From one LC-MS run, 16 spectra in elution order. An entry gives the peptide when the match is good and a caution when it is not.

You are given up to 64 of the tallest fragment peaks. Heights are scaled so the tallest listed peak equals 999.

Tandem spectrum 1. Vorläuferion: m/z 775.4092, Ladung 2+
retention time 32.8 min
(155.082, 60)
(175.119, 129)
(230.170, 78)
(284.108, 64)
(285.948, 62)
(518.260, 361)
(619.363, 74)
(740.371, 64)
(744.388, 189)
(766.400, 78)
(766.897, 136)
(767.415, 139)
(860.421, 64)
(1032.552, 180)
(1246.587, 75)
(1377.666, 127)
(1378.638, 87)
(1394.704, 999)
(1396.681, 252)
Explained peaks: y1 +R at 175.12; y4 +QSQ at 518.26; y7 +NLD at 860.42; b3 +(+304.21)-SVQ at 619.36; b7 at 1032.55; prec-H2O 2+ at 766.40; prec-NH3 2+ at 766.90
Proposed sequence: (+304.21)-SVQANLDQSQR - 80%

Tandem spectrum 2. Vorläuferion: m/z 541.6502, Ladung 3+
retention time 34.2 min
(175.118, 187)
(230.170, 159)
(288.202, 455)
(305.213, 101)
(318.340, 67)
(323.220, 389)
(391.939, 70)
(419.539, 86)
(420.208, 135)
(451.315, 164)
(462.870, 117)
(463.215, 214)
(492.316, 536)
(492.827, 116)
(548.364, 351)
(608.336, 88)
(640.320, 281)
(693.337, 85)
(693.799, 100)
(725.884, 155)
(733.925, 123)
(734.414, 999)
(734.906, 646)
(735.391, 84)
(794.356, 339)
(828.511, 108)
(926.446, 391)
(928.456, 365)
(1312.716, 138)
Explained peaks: no assignments
Proposed sequence: unidentified

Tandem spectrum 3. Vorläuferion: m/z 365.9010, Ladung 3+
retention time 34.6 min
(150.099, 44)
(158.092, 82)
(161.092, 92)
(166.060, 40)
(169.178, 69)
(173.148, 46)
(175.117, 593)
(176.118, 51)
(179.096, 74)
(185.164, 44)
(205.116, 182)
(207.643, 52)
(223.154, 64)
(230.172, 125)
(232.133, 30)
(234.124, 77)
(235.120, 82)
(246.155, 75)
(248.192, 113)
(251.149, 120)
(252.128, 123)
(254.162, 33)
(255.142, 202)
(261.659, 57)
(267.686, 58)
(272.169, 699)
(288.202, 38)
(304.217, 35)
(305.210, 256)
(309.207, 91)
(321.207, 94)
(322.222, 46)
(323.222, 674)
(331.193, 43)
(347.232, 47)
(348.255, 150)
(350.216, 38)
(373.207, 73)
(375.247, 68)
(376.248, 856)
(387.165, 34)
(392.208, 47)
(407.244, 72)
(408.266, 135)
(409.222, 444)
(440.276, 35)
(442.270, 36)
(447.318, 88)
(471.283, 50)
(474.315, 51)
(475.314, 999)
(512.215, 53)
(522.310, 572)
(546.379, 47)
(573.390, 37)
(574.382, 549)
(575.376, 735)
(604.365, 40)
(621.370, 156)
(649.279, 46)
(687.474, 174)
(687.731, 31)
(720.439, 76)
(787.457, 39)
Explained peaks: y1 +R at 175.12; y2 +P at 272.17; y3 +H at 409.22; y3 2+ at 205.12; y4 +L at 522.31; y4 2+ at 261.66; y5 +V at 621.37; y6 +V at 720.44; b1 +(+304.21)-A at 376.25; b2 +V at 475.31; b3 +V at 574.38; b4 +L at 687.47; y1-NH3 at 158.09; y2-NH3 at 255.14; a1 at 348.26; a2 at 447.32; LH-CO internal at 223.15; LH internal at 251.15; VLH internal at 350.22; tag ion at 305.21; y1 isotope at 176.12
Proposed sequence: (+304.21)-AVVLHPR - 90%

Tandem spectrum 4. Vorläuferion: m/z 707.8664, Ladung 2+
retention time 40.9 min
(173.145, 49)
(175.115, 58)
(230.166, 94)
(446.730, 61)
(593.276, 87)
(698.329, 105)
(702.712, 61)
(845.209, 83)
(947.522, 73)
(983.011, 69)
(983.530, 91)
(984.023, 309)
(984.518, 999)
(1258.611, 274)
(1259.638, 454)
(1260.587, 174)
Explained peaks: no assignments
Proposed sequence: unknown

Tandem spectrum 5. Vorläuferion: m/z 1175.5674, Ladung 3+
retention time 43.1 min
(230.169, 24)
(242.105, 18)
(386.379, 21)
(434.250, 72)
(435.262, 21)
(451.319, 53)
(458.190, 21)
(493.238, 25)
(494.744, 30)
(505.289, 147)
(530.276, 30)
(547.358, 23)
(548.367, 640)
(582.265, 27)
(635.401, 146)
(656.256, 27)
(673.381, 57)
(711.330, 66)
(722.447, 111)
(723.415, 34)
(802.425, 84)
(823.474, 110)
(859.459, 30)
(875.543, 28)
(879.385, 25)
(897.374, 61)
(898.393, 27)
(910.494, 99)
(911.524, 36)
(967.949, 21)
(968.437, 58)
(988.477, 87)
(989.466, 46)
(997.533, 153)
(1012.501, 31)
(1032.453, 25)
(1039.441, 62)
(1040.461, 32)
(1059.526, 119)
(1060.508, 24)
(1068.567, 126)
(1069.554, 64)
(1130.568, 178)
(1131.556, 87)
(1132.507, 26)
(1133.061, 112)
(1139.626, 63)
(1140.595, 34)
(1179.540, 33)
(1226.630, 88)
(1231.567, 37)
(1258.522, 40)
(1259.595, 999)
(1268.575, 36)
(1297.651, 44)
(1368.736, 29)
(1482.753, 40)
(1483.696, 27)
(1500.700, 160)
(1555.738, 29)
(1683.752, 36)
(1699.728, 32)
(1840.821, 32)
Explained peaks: no assignments
Proposed sequence: unknown

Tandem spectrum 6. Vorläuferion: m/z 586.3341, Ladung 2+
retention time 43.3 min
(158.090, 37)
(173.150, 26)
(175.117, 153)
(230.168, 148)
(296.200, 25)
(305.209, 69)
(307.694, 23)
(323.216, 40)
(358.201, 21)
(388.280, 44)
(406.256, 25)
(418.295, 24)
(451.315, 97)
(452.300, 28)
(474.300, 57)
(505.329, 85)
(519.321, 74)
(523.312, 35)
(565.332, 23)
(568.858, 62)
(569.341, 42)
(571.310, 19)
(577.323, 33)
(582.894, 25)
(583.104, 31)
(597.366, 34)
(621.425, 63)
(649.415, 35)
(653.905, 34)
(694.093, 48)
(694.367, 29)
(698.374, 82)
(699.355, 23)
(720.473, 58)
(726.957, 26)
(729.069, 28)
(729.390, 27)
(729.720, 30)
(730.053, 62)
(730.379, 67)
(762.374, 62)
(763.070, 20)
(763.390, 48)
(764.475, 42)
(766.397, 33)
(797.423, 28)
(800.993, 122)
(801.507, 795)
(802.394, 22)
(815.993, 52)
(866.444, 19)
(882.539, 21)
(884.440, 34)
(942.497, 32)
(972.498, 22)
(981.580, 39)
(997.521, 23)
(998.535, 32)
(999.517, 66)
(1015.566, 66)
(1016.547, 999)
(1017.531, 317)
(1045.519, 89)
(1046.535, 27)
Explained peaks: y1 +R at 175.12; y4 +VSL at 474.30; y6 +YE at 766.40; b1 +(+304.21)-T at 406.26; b4 +YEV at 797.42; b5 +S at 884.44; b6 +L at 997.52; y1-NH3 at 158.09; y3-NH3 at 358.20; b5-H2O at 866.44; prec-H2O 2+ at 577.32; tag ion at 305.21
Proposed sequence: (+304.21)-TYEVSLR - 65%

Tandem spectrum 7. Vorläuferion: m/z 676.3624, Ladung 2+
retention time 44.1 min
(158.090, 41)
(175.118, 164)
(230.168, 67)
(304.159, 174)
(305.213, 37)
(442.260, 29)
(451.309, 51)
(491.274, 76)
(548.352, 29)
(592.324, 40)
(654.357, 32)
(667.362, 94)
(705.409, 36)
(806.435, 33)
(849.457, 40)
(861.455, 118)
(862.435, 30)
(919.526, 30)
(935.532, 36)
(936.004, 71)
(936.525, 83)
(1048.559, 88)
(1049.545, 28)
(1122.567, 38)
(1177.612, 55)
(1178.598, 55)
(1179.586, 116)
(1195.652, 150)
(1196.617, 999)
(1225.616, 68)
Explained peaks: y1 +R at 175.12; y2 +E at 304.16; y7 at 861.46; b2 +(+304.21)-AD at 491.27; b3 +T at 592.32; b4 +L at 705.41; b5 +T at 806.44; b6 +L at 919.53; b7 +E at 1048.56; b8 +E at 1177.61; y1-NH3 at 158.09; prec-H2O 2+ at 667.36; tag ion at 305.21
Proposed sequence: (+304.21)-ADTLTLEER - 85%

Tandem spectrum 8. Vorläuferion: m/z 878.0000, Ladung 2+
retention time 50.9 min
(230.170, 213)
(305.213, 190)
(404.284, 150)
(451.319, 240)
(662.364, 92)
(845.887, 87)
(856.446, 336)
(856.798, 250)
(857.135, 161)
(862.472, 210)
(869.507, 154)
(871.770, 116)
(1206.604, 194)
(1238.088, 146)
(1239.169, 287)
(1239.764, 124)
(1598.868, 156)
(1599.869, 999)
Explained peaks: no assignments
Proposed sequence: unknown

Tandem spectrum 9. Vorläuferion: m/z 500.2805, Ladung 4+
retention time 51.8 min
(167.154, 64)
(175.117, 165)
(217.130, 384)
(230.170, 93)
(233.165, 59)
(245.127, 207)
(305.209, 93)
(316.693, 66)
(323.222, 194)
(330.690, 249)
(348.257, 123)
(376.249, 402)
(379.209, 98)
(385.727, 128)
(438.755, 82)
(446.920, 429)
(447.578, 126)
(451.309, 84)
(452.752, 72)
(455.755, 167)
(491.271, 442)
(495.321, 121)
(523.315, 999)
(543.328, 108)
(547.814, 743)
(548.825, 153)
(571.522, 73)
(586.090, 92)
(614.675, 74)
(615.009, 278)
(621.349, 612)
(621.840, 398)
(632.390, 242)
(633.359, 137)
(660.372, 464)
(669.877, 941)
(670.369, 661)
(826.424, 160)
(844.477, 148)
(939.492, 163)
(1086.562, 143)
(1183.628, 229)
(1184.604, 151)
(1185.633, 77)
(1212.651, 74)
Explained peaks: no assignments
Proposed sequence: unidentified

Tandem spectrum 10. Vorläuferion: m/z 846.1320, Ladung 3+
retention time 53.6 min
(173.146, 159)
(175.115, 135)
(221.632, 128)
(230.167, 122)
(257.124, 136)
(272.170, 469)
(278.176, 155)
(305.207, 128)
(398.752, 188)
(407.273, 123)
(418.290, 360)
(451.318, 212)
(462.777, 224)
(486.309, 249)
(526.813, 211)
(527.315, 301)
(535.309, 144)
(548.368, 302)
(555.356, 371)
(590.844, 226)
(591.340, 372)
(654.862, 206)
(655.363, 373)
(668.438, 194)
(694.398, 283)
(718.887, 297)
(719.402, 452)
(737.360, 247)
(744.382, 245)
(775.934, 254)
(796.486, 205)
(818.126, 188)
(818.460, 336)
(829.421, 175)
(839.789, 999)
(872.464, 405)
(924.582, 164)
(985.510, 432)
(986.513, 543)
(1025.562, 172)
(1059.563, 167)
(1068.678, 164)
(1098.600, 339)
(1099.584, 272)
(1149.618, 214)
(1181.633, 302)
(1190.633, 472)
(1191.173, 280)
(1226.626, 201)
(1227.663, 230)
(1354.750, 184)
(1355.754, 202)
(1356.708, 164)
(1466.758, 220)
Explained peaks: no assignments
Proposed sequence: unassigned

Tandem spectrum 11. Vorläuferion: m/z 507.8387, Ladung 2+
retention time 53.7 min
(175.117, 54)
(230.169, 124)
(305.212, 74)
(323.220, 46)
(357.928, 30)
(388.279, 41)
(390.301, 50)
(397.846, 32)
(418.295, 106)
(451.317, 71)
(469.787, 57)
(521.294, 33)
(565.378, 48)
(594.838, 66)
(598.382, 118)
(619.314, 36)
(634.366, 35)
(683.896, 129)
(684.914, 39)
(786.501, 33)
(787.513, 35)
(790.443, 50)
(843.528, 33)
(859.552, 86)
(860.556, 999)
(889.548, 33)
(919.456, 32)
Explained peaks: no assignments
Proposed sequence: unknown

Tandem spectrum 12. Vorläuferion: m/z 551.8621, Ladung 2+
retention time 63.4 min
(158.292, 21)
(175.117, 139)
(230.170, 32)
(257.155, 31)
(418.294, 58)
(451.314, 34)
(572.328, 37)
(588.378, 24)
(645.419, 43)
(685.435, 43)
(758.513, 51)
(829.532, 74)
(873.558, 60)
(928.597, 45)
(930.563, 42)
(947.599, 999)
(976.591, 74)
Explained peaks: y1 +R at 175.12; y7 at 685.44; b1 +(+304.21)-L at 418.29; b4 +LGG at 645.42; b5 +L at 758.51; b6 +A at 829.53; b7 +V at 928.60; y2-NH3 at 257.16
Proposed sequence: (+304.21)-LLGGLAVR - 85%

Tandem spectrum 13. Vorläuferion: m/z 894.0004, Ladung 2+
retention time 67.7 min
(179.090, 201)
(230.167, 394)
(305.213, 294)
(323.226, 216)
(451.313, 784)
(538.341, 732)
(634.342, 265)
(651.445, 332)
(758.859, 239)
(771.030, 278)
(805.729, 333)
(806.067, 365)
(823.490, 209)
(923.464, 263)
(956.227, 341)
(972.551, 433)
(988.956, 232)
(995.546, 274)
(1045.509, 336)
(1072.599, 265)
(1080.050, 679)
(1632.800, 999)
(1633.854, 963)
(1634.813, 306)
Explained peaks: no assignments
Proposed sequence: unidentified

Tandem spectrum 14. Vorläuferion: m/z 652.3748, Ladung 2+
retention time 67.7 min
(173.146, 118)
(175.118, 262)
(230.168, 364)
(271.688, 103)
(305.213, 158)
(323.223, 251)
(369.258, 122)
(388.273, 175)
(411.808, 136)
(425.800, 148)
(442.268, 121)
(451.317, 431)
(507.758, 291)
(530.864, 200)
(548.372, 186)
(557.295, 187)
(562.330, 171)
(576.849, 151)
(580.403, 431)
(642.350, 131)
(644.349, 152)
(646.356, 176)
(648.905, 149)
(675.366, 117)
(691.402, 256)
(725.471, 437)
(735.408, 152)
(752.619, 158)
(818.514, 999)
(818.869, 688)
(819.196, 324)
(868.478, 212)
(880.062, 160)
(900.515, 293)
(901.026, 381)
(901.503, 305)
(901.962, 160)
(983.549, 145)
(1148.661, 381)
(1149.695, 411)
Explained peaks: no assignments
Proposed sequence: no peptide assigned

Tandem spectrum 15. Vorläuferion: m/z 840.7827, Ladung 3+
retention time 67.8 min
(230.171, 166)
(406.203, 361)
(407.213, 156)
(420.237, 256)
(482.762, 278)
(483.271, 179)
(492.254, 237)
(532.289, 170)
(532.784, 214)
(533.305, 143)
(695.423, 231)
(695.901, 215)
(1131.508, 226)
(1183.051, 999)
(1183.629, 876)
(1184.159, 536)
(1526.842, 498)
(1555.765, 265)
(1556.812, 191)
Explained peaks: y4 at 406.20; y10 at 1131.51; y14 at 1555.77; b1 +(+304.21)-D at 420.24; b7 2+ at 695.42
Proposed sequence: (+304.21)-DLK(+304.21)PVLDSYVFNDGSSR - 85%

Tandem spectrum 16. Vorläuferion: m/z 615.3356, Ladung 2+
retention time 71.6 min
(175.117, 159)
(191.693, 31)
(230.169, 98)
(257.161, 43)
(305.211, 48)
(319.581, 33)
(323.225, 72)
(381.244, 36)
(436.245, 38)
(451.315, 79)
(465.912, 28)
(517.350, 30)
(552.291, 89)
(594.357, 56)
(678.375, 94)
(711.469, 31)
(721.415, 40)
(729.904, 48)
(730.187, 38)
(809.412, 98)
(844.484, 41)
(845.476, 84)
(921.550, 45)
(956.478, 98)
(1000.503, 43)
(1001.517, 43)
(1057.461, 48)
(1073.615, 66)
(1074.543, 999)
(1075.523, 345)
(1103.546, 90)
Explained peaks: y1 +R at 175.12; y4 +MFV at 552.29; b3 +(+304.21)-MIE at 678.38; b4 +M at 809.41; b5 +F at 956.48; y2-NH3 at 257.16; tag ion at 305.21
Proposed sequence: (+304.21)-MIEMFVR - 75%

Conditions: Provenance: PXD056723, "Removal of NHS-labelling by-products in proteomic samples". Organisms in this study: Homo sapiens and Bos taurus. Recorded for this sample: strain: Expi293; material: cell line tryptic peptides; treatment: Tris quench. The peptides result from digestion with trypsin. The measurements used Orbitrap Ascend as the mass spectrometer and HCD for fragmentation.